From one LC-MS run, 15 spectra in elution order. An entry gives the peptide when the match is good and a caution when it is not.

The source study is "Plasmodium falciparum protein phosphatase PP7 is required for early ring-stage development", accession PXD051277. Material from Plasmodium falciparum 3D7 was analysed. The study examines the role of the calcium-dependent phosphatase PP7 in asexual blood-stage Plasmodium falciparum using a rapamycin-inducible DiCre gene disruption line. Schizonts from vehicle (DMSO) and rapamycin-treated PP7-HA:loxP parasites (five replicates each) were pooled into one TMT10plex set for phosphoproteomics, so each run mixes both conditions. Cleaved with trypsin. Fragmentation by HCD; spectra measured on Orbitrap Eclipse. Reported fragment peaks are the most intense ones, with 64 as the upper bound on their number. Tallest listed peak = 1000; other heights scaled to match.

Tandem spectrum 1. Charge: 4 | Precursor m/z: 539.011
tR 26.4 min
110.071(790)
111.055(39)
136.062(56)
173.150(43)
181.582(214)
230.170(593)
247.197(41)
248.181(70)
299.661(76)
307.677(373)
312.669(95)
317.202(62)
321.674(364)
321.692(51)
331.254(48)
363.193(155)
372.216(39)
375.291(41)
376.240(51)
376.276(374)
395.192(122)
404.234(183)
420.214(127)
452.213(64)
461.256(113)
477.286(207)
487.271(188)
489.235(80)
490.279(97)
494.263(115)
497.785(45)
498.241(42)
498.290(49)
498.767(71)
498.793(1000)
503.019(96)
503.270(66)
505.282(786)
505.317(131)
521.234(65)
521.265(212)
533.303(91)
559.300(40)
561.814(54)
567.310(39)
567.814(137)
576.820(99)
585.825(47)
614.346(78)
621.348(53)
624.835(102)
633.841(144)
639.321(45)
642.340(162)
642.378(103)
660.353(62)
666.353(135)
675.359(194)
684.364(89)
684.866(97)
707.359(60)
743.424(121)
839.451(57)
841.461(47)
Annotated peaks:
ion	m/z
y_6++	498.793
immonium H	110.071
b_3	505.282
intact tag	230.170
y_1	376.276
b_4++	321.674
a_3	477.286
b_3-H2O	487.271
b_2	404.234
b_4	642.340
y_9-H3PO4++	633.841
y_2	505.317
b_5++	395.192
y_4	743.424
y_3	642.378
y_8-H3PO4++	576.820
y_6-NH3++	490.279
b_4-H2O++	312.669
y_7-H3PO4++	533.303
a_4	614.346
b_6++	452.213
b_1	317.202
y_10-H3PO4++	707.359
y_3++	321.692
a_2	376.240
y_4++	372.216
Likeliest peptide: (tmt)-SSTHM(ox)NSS(ph)PRTHEK(tmt) 98%
Theoretical neutral mass: 2152.0138 Da
Share of listed intensity explained: 64%
From protein: Uncharacterized protein (PF3D7_1241200, Q8I517)
Residues: 621-634
Residues whose order the peaks leave open: S7-S8, P9-R10

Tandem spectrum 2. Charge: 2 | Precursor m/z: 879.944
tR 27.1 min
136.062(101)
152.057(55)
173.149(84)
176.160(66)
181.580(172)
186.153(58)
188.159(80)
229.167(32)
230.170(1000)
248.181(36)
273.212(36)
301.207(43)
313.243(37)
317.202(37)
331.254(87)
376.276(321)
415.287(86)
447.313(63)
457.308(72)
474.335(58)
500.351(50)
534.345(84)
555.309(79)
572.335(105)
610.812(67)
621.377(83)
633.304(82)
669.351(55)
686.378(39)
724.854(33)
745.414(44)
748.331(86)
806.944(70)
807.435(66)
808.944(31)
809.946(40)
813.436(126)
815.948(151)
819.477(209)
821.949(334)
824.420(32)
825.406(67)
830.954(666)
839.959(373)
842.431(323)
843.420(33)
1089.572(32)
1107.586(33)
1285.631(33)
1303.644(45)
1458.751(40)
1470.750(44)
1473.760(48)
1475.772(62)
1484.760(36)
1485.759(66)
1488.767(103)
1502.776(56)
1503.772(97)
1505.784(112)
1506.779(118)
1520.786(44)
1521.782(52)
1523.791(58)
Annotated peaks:
ion	m/z
intact tag	230.170
precursor-H3PO4++	830.954
b_7-H3PO4	842.431
y_1	376.276
y_6	819.477
b_3	572.335
y_3	534.345
y_4	621.377
b_3-NH3	555.309
b_2	457.308
y_2	447.313
b_5-NH3	669.351
b_1	301.207
b_5	686.378
a_1	273.212
b_12-H3PO4	1285.631
y_10-H3PO4	1089.572
Likeliest peptide: (tmt)-ARDGGSS(ph)PTSSAK(tmt) 80% / (tmt)-ARDGGS(ph)SPTSSAK(tmt) 20%
From protein: Probable ATP-dependent 6-phosphofructokinase (PF3D7_0915400, Q8I2Z8)
Residues: 678-690

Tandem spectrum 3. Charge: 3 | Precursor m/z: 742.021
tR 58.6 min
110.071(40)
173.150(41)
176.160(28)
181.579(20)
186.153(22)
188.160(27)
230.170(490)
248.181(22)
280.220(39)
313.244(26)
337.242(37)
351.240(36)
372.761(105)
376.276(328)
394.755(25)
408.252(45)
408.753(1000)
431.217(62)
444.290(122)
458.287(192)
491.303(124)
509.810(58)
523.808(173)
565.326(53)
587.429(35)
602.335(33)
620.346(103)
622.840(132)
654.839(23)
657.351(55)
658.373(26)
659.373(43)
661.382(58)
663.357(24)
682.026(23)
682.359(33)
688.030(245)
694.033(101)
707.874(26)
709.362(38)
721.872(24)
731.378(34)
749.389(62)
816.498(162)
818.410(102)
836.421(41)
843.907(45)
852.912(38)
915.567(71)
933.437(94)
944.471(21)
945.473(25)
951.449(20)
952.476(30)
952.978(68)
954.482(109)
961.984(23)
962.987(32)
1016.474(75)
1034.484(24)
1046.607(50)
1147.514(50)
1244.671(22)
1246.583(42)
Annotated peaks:
ion	m/z
b_3++	408.753
intact tag	230.170
y_1	376.276
b_4++	458.287
b_5++	523.808
b_3	816.498
y_2	491.303
y_3	620.346
y_5-H3PO4	818.410
y_6-H3PO4	933.437
b_4	915.567
y_4	749.389
b_5	1046.607
precursor-H3PO4+++	709.362
b_2++	351.240
b_1	587.429
y_4-H2O	731.378
y_3-H2O	602.335
b_7++	654.839
b_7-CH4SO	1244.671
Likeliest peptide: (tmt)-K(tmt)NDVMM(ox)DS(ph)EEDK(tmt) 99%
Theoretical neutral mass: 2223.0409 Da
Share of listed intensity explained: 59%
From protein: Uncharacterized protein (PF3D7_1142300, Q8IHU2)
Residues: 839-850
Residues whose order the peaks leave open: M6-D7

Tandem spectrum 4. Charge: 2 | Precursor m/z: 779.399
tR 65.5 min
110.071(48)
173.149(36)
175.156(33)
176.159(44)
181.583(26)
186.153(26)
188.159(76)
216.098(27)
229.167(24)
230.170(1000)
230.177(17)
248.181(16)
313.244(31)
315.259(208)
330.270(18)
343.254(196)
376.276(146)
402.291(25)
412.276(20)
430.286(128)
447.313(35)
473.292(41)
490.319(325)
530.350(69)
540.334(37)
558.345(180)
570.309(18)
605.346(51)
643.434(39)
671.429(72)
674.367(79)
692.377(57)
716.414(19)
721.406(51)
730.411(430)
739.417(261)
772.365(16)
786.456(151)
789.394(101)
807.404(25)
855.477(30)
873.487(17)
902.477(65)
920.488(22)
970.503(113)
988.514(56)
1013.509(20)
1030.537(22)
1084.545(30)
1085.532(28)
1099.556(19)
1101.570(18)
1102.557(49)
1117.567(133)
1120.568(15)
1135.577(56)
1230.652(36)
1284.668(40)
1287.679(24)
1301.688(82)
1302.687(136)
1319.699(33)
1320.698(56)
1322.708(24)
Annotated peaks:
ion	m/z
intact tag	230.170
precursor-H3PO4++	730.411
y_2	490.319
a_1	315.259
b_1	343.254
b_3	558.345
b_5	786.456
y_1	376.276
y_8-H3PO4	1117.567
b_2	430.286
b_7-H3PO4	970.503
y_5-H3PO4	789.394
y_4-H3PO4	674.367
b_4	671.429
a_3	530.350
y_6-H3PO4	902.477
y_3	605.346
y_2-NH3	473.292
a_4	643.434
b_3-H2O	540.334
b_6-H3PO4	855.477
b_8-H3PO4	1084.545
int SQ	216.098
a_2	402.291
y_7-H3PO4	1030.537
b_2-H2O	412.276
Likeliest peptide: (tmt)-ISQLDS(ph)DNK(tmt) 99%
Theoretical neutral mass: 1556.7853 Da
Share of listed intensity explained: 70%
From protein: Uncharacterized protein (PF3D7_1327300, A0A5K1K8E0)
Residues: 104-112
Residues whose order the peaks leave open: none

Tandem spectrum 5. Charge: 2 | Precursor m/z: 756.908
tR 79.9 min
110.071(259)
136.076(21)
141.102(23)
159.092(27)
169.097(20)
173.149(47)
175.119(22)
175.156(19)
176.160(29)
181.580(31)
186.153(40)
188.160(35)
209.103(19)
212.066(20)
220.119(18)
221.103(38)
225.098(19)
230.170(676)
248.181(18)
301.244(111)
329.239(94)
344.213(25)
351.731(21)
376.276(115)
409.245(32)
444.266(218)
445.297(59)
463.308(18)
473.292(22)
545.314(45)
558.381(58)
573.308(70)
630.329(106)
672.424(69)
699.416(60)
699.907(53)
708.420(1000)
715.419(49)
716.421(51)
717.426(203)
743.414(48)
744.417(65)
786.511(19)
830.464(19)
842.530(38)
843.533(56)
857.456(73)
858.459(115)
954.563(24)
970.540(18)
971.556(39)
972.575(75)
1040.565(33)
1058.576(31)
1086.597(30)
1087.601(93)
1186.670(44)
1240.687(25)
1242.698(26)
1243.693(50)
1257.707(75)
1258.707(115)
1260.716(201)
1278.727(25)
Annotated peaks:
ion	m/z
intact tag	230.170
b_2	444.266
y_1	376.276
a_1	301.244
b_4	630.329
b_1	329.239
b_6	857.456
b_3	573.308
y_4-H3PO4	672.424
y_2-H3PO4	445.297
y_3-H3PO4	558.381
a_5	715.419
b_5	743.414
a_3	545.314
y_6-H3PO4	842.530
y_8-H3PO4	1086.597
b_7	970.540
Likeliest peptide: (tmt)-VDEGINIS(ph)K(tmt) 99%
Theoretical neutral mass: 1511.8002 Da
Share of listed intensity explained: 36%
From protein: Uncharacterized protein (PF3D7_0420600, A0A146LZZ4)
Residues: 176-184
Residues whose order the peaks leave open: none

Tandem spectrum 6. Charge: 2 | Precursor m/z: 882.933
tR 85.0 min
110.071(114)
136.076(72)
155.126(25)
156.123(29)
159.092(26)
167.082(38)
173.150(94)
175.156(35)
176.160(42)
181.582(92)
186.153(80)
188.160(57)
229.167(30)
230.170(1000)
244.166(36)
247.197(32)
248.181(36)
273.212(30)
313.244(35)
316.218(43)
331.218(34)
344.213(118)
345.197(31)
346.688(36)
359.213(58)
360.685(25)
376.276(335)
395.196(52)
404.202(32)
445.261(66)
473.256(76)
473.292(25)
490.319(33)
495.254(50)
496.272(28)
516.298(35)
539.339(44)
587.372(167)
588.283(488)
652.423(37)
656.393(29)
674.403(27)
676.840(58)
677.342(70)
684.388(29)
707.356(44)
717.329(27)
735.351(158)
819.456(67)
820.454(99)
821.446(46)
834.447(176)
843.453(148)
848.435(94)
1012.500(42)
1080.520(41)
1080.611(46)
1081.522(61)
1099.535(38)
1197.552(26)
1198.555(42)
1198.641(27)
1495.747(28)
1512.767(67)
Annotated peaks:
ion	m/z
intact tag	230.170
b_3	588.283
y_1	376.276
y_3	587.372
b_4	735.351
b_1	344.213
b_5	848.435
b_2	473.256
immonium Y	136.076
y_5-H3PO4	819.456
a_2	445.261
a_4	707.356
a_1	316.218
y_6-H2O	1012.500
b_7-H3PO4	1080.520
y_2	490.319
y_4-H3PO4	656.393
y_2-NH3	473.292
Likeliest peptide: (tmt)-NEDFIYS(ph)PNK(tmt) 99%
Theoretical neutral mass: 1763.8537 Da
Share of listed intensity explained: 56%
From protein: KHDC4/BBP-like KH-domain type I domain-containing protein (PF3D7_0510100, Q8I403)
Residues: 1351-1360
Residues whose order the peaks leave open: Y6-S7

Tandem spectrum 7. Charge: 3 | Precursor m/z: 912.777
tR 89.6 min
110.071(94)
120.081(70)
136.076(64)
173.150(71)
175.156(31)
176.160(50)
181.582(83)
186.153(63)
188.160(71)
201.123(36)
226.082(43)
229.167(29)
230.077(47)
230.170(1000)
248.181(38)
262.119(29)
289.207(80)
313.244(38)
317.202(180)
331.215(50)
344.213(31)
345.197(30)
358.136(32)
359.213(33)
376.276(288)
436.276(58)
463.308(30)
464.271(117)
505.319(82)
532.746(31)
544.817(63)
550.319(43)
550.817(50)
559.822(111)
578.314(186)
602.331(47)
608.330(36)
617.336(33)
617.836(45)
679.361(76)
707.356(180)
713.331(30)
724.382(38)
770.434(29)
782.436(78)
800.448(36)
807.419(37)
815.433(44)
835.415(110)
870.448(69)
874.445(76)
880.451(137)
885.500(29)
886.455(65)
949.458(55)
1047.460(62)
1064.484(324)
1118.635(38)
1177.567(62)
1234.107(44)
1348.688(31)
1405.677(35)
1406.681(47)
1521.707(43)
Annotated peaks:
ion	m/z
intact tag	230.170
b_7	1064.484
y_1	376.276
b_3	578.314
b_4	707.356
b_1	317.202
b_2	464.271
y_8-H3PO4++	559.822
b_5	835.415
y_2	505.319
a_1	289.207
a_4	679.361
immonium F	120.081
b_8	1177.567
b_7-NH3	1047.460
a_2	436.276
b_6	949.458
y_3++	331.215
int ND	230.077
b_10 iso1	1406.681
y_9-H3PO4++ iso1	617.836
a_3	550.319
y_8-H3PO4	1118.635
a_5	807.419
int LS	201.123
b_10	1405.677
y_9-H3PO4++	617.336
int QND	358.136
y_10-H3PO4	1348.688
int FN	262.119
Likeliest peptide: (tmt)-SFNEQNDILDDTS(ph)LSSREK(tmt) 30% / (tmt)-SFNEQNDILDDT(ph)SLSSREK(tmt) 25% / (tmt)-SFNEQNDILDDTSLSS(ph)REK(tmt) 20% / (tmt)-SFNEQNDILDDTSLS(ph)SREK(tmt) 20%
From protein: AP-1 complex subunit gamma, putative (PF3D7_1455500, Q8IKS3)
Residues: 310-328

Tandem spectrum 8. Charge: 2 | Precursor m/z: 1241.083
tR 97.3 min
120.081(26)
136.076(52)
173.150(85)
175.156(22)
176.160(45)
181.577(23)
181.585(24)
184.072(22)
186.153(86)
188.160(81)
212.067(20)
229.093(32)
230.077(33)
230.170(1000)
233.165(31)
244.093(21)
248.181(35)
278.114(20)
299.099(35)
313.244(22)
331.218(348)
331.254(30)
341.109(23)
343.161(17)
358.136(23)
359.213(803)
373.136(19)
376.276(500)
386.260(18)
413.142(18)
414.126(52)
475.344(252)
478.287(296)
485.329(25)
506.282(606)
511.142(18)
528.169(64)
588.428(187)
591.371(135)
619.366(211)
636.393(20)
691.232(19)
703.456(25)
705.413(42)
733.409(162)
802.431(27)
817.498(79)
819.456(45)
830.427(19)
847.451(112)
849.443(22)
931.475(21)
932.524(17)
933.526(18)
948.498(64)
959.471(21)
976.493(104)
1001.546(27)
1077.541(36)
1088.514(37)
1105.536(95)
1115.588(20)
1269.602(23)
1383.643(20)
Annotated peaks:
ion	m/z
intact tag	230.170
b_1	359.213
b_2	506.282
y_1	376.276
a_1	331.218
a_2	478.287
y_2	475.344
b_3	619.366
y_3	588.428
b_4	733.409
a_3	591.371
b_5	847.451
b_6	976.493
b_7	1105.536
y_5	817.498
a_6	948.498
immonium Y	136.076
a_5	819.456
a_4	705.413
b_7-NH3	1088.514
a_7	1077.541
int DN	230.077
int NN	229.093
y_7-H3PO4	1001.546
immonium F	120.081
y_4	703.456
int NNE	358.136
b_6-NH3	959.471
int NE	244.093
int YN	278.114
y_8-H3PO4	1115.588
b_5-NH3	830.427
int NEE	373.136
y_6 iso1	933.526
int NDI	343.161
y_6	932.524
Likeliest peptide: (tmt)-EFINNEEYNS(ph)DNDIVK(tmt) 90% / (tmt)-EFINNEEY(ph)NSDNDIVK(tmt) 5%
Theoretical neutral mass: 2480.1514 Da
Share of listed intensity explained: 86%
From protein: Uncharacterized protein (PF3D7_1345400, A0A5K1K9F6)
Residues: 1214-1229
Residues whose order the peaks leave open: Y8-S10

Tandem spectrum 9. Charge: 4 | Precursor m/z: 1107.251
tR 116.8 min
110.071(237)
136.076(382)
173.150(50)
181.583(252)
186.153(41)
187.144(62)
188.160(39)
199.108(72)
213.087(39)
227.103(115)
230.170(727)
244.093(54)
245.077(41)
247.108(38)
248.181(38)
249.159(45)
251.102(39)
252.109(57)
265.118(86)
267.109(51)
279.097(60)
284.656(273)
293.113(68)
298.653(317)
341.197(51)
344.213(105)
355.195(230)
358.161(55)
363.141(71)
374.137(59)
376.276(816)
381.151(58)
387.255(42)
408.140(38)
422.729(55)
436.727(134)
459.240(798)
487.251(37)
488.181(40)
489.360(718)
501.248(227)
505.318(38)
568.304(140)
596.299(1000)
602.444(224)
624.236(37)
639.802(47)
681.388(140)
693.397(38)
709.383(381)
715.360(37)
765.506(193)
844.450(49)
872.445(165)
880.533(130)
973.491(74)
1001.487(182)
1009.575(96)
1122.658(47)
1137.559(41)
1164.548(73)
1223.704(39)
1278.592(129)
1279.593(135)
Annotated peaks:
ion	m/z
b_3	596.299
y_1	376.276
b_2	459.240
intact tag	230.170
y_2	489.360
immonium Y	136.076
b_4	709.383
b_3++	298.653
immonium H	110.071
b_4++	355.195
b_6++	501.248
y_3	602.444
y_4	765.506
b_6	1001.487
b_5	872.445
a_3	568.304
a_4	681.388
b_8 iso1	1279.593
b_5++	436.727
y_5	880.533
b_8	1278.592
int PE	227.103
b_1	344.213
y_6	1009.575
int YT	265.118
a_6	973.491
b_7	1164.548
int PE-CO	199.108
int NEH-H2O	363.141
int YE	293.113
int DY	279.097
int PEM(ox)	374.137
int NEH	381.151
int HN	252.109
int LED	358.161
int NE	244.093
int EH	267.109
a_5	844.450
y_7	1122.658
b_8++	639.802
int ED	245.077
int NPEM(ox)	488.181
int DY-CO	251.102
y_8	1223.704
int YT-H2O	247.108
int EDY	408.140
Likeliest peptide: (tmt)-NDHIYEYNPEM(ox)NS(ph)QNINEHNEEYTLEDYIIK(tmt) 75% / (tmt)-NDHIYEYNPEM(ox)NSQNINEHNEEY(ph)TLEDYIIK(tmt) 20% / (tmt)-NDHIYEYNPEM(ox)NSQNINEHNEEYT(ph)LEDYIIK(tmt) 5%
From protein: Uncharacterized protein PF07_0021 (PF07_0021, Q8IC19)
Residues: 754-784

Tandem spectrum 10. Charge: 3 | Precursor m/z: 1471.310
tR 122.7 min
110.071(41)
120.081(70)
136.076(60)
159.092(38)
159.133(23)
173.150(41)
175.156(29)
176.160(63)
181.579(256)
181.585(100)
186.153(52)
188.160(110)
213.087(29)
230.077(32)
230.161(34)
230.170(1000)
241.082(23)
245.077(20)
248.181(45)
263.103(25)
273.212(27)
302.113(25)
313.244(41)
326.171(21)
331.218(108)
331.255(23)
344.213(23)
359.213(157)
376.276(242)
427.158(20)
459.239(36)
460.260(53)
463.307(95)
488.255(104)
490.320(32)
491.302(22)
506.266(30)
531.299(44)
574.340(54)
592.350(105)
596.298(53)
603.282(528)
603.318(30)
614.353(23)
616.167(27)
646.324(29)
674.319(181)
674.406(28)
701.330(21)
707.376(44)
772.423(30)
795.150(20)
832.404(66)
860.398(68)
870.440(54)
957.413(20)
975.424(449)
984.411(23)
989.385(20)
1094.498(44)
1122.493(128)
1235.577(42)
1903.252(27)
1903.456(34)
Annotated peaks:
ion	m/z
intact tag	230.170
b_3	603.282
b_6	975.424
y_1	376.276
b_4	674.319
b_1	359.213
b_7	1122.493
a_1	331.218
y_3	592.350
b_2	488.255
y_2	463.307
immonium F	120.081
b_5	860.398
a_5	832.404
immonium Y	136.076
y_5	870.440
y_3-H2O	574.340
a_2	460.260
a_7	1094.498
y_4	707.376
b_8	1235.577
immonium W	159.092
int ND	230.077
y_9++	772.423
a_4	646.324
int TTNK(tmt)	674.406
int WD	302.113
int DF	263.103
y_6++	614.353
int ED	245.077
b_6-H2O	957.413
Likeliest peptide: (tmt)-EEDAWDFLYNDNTEEDNQES(ph)DTTNK(tmt)YDESK(tmt) 45% / (tmt)-EEDAWDFLY(ph)NDNTEEDNQESDTTNK(tmt)YDESK(tmt) 25% / (tmt)-EEDAWDFLYNDNT(ph)EEDNQESDTTNK(tmt)YDESK(tmt) 20%
From protein: U4/U6.U5 tri-snRNP-associated protein 1, putative (PF3D7_0323700, O97303)
Residues: 312-341

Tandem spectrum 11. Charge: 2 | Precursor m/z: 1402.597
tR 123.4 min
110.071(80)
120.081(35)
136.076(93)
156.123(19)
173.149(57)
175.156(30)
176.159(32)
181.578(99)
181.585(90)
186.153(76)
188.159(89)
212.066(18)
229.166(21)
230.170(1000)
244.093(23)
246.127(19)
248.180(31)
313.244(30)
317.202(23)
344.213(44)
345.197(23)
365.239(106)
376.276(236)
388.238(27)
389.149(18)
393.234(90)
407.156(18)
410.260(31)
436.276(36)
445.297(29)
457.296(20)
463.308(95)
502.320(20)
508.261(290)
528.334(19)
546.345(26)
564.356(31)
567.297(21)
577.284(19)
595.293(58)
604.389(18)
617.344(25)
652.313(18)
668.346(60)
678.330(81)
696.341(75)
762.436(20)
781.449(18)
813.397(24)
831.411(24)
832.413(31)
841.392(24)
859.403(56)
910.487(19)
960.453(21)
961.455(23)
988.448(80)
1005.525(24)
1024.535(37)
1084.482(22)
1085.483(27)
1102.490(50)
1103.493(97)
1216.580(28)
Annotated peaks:
ion	m/z
intact tag	230.170
b_2	508.261
y_1	376.276
a_1	365.239
y_7-H3PO4	1103.493
y_2	463.308
immonium Y	136.076
b_1	393.234
b_4-H2O	678.330
b_6	988.448
b_4	696.341
a_4	668.346
b_3	595.293
b_5	859.403
b_7	1102.490
immonium F	120.081
y_2-H2O	445.297
b_7-H2O iso1	1085.483
y_3-H3PO4	546.345
b_5-H2O	841.392
a_5	831.411
int EN	244.093
a_6 iso1	961.455
b_7-H2O	1084.482
a_6	960.453
a_3	567.297
b_3-H2O	577.284
int C(cam)ID	389.149
int YEN	407.156
Likeliest peptide: (tmt)-YDSTYENIC(cam)IDNES(ph)FT(ph)SK(tmt) 85% / (tmt)-YDSTYENIC(cam)IDNES(ph)FTS(ph)K(tmt) 10%
Theoretical neutral mass: 2803.1743 Da
Share of listed intensity explained: 70%
From protein: Uncharacterized protein (PF3D7_1435600, Q8ILA8)
Residues: 558-575
Residues whose order the peaks leave open: I8-T16

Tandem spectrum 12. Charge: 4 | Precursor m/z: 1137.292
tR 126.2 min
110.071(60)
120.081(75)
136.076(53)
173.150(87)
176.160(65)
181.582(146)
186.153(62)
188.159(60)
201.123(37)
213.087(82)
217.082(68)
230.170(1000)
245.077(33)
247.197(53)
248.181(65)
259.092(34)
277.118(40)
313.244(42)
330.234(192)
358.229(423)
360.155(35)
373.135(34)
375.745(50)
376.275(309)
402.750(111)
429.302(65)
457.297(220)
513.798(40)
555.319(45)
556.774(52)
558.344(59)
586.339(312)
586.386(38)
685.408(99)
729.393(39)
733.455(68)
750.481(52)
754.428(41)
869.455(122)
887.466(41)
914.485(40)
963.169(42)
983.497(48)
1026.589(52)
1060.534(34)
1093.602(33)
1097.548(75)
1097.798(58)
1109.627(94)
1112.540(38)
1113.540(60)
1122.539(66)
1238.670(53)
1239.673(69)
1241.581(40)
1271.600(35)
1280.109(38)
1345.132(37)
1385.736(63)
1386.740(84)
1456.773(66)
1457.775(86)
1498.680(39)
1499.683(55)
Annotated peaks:
ion	m/z
intact tag	230.170
b_1	358.229
b_3	586.339
y_1	376.275
b_2	457.297
a_1	330.234
b_6-H3PO4	869.455
b_4	685.408
y_7-CH4SO	1109.627
y_10-CH4SO iso1	1457.775
y_9-CH4SO iso1	1386.740
immonium F	120.081
y_8-CH4SO iso1	1239.673
y_4-NH3	733.455
int TD	217.082
y_10-CH4SO	1456.773
a_2	429.302
y_9-CH4SO	1385.736
a_3	558.344
b_12-H3PO4 iso1	1499.683
y_8-CH4SO	1238.670
y_4	750.481
y_6	1026.589
y_4++	375.745
b_7-H3PO4	983.497
b_5-H3PO4	754.428
int FE	277.118
y_6++	513.798
b_9-H3PO4	1241.581
b_12-H3PO4	1498.680
b_8-H3PO4	1112.540
y_3-NH3	586.386
int VT	201.123
int NEE	373.135
int EE	259.092
int DE	245.077
Likeliest peptide: (tmt)-QVEVS(ph)DNEEAADK(tmt)EEEVTDEQLAFEM(ox)FEFARK(tmt) 90%
Theoretical neutral mass: 4545.1391 Da
Share of listed intensity explained: 72%
From protein: Tetratricopeptide repeat protein, putative (PF3D7_1205600, Q8I5Y9)
Residues: 107-138
Residues whose order the peaks leave open: S5-M26, F27-E28, F29-R31

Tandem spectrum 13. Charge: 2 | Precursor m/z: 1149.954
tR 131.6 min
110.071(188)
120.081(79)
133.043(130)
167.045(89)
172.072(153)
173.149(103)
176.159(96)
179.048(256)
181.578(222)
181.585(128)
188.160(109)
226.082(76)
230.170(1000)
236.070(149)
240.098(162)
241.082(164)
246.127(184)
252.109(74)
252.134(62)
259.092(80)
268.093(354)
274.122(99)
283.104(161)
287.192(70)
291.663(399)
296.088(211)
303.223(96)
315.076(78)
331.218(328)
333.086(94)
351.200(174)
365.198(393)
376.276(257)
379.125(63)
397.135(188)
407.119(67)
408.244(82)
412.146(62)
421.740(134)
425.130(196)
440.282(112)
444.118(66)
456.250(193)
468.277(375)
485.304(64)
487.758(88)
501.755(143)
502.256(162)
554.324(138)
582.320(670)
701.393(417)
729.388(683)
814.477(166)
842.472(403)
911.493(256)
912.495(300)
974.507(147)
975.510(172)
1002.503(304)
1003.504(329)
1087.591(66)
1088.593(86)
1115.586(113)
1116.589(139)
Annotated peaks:
ion	m/z
intact tag	230.170
b_4	729.388
b_3	582.320
a_4	701.393
b_5	842.472
b_2	468.277
b_6 iso1	1003.504
b_1	331.218
b_6	1002.503
y_1	179.048
immonium H	110.071
a_6 iso1	975.510
a_5	814.477
y_2	236.070
a_6	974.507
b_7 iso1	1116.589
a_3	554.324
immonium C(cam)	133.043
b_7	1115.586
a_2	440.282
a_1	303.223
y_3-NH3	333.086
a_7 iso1	1088.593
immonium F	120.081
a_7	1087.591
Likeliest peptide: (tmt)-THNFIC(cam)IIS(ph)S(ph)EEENGC(cam) 99%
Theoretical neutral mass: 2297.8938 Da
Share of listed intensity explained: 53%
From protein: Uncharacterized protein (PF3D7_1448300, Q8IKZ0)
Residues: 1626-1641
Residues whose order the peaks leave open: I8-N14

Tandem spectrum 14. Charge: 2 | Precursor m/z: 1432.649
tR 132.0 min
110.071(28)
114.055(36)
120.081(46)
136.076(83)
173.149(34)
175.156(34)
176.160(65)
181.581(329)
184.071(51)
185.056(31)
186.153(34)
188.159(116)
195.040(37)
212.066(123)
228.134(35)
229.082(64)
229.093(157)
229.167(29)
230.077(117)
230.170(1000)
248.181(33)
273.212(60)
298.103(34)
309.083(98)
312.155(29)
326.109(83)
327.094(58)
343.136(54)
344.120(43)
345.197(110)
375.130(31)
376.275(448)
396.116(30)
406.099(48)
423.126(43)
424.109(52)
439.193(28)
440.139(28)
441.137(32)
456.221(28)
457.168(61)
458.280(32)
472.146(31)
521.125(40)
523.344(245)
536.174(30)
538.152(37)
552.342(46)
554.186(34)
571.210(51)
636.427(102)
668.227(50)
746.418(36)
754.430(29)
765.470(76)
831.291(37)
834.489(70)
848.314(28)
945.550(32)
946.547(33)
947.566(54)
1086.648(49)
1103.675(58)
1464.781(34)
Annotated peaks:
ion	m/z
intact tag	230.170
y_1	376.275
y_2	523.344
y_3	636.427
immonium Y	136.076
y_4	765.470
y_5-H3PO4	834.489
b_2	229.082
b_4	457.168
y_7-H3PO4	1103.675
int NNN	343.136
b_5	571.210
b_6-NH3	668.227
immonium F	120.081
int DNN	344.120
b_7-NH3	831.291
b_1	114.055
b_5-NH3	554.186
int NNNI	456.221
b_4-NH3	440.139
b_7	848.314
Likeliest peptide: (ac)-ADNNNNYNNNINMDRLS(ph)EIFK(tmt) 99%
Theoretical neutral mass: 2863.2799 Da
Share of listed intensity explained: 52%
From protein: Uncharacterized protein (PF3D7_1358400, A0A5K1K9A9)
Residues: 2-22
Residues whose order the peaks leave open: N6-Y7, N8-S17

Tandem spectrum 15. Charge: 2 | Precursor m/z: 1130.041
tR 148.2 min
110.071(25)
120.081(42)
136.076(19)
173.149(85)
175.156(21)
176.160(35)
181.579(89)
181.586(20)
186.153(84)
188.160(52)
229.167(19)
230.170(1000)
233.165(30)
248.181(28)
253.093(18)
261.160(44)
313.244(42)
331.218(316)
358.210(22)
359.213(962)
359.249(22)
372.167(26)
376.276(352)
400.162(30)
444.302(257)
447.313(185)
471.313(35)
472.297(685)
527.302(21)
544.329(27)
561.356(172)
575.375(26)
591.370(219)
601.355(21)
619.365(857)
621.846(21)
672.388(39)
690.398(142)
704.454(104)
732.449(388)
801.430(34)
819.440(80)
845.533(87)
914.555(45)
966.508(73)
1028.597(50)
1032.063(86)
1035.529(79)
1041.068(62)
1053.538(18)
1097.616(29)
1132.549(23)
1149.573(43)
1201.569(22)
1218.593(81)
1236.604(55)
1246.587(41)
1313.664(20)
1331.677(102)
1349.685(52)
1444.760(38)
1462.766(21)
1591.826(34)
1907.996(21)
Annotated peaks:
ion	m/z
intact tag	230.170
b_1	359.213
b_3	619.365
b_2	472.297
b_4	732.449
y_1	376.276
a_1	331.218
a_2	444.302
a_3	591.370
y_2	447.313
y_3	561.356
y_4	690.398
a_4	704.454
b_5	845.533
y_5	819.440
y_7-H3PO4	1035.529
y_6	966.508
b_7-H3PO4	1028.597
b_6-H3PO4	914.555
int IF	261.160
y_8-H3PO4	1149.573
immonium F	120.081
y_4-H2O	672.388
y_5-H2O	801.430
int IF-CO	233.165
y_3-NH3	544.329
y_1-NH3	359.249
b_3-H2O	601.355
Likeliest peptide: (tmt)-EIFIIS(ph)NS(ph)FEENAK(tmt) 99%
Theoretical neutral mass: 2258.0679 Da
Share of listed intensity explained: 82%
From protein: Serine/threonine protein kinase, putative (PF3D7_1145200, Q8IHR5)
Residues: 766-779
Residues whose order the peaks leave open: S6-S8